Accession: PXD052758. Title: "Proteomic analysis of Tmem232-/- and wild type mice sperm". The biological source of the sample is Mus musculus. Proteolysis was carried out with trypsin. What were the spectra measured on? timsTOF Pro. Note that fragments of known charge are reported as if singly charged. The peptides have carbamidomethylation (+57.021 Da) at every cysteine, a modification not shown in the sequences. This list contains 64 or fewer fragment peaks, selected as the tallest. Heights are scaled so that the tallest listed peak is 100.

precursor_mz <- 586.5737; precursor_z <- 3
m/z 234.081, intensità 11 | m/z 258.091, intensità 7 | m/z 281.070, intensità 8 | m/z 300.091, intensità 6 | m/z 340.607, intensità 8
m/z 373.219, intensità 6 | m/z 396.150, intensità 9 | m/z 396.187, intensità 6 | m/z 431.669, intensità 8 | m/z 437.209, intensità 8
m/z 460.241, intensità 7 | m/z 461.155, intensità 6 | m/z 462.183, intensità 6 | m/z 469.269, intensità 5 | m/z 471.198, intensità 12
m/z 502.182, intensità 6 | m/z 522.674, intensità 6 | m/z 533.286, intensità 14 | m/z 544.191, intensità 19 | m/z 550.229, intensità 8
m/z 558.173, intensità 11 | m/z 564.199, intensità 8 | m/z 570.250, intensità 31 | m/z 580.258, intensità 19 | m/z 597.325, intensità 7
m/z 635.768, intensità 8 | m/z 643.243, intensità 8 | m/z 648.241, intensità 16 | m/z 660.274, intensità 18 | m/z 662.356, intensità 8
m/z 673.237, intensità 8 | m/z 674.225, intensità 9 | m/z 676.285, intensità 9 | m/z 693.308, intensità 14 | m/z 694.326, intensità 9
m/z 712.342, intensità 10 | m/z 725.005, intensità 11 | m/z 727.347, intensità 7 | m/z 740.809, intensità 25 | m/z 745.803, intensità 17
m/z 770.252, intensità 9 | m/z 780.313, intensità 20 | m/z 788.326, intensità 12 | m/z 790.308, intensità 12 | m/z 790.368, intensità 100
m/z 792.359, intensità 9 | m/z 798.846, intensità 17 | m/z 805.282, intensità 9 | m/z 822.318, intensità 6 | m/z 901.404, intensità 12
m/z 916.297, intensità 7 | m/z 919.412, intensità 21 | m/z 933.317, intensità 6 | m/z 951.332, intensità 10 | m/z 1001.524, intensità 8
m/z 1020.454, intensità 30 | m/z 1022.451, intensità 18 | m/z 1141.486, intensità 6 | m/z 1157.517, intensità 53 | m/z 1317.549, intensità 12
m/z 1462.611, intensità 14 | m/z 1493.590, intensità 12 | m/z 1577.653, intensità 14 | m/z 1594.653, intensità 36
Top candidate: YNYCHTEPCCVVR (very high, 99%)
Modifications: only the fixed ones
Molecular formula: C73H108N22O23S3
Calculated monoisotopic mass: 1756.7120 Da
Precursor error: -7.2 ppm
Explained intensity: 40%
Backbone bonds with an ion: 8 of 12
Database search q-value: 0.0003
Source protein: Beta-defensin 18 (Defb18, Q30KP5)
Position in protein: 57-69
Organism: Mus musculus
Precursor neutral mass: 1756.699 Da
Labelled peaks: 258.091 = int PC | 533.286 = y4 | 676.285 = y5-NH3 | 740.809 = y11^2 | 790.368 = y6 | 901.404 = y7-H2O | 919.412 = y7 | 951.332 = b7-NH3 | 1020.454 = y8 | 1157.517 = y9 | 1317.549 = y10 | 1462.611 = y11-H2O | 1594.653 = y12